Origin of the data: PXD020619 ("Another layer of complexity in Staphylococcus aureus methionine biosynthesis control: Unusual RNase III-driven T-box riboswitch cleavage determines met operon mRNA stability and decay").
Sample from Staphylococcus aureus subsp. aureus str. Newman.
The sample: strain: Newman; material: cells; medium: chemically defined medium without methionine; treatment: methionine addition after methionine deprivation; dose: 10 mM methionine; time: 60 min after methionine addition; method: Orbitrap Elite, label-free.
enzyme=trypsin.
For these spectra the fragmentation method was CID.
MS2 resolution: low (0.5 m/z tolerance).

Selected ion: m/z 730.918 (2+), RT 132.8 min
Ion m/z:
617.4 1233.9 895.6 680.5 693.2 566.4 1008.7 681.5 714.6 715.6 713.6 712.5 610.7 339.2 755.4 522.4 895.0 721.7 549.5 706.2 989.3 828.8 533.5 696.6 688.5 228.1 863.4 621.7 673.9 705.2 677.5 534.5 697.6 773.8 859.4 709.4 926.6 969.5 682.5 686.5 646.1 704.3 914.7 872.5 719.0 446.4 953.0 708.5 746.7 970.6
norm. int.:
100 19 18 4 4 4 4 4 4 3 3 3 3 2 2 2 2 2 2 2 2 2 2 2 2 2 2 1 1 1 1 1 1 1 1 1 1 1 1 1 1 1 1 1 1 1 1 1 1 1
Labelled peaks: y4 522.4, y7 +PYI 895.6, y10 +PQL 1233.9, y10++ 617.4, b5 566.4
Proposed sequence: (+57.02)-GLPQLPYISFLR (tentative, 40%)
Measured neutral mass: 1459.821 Da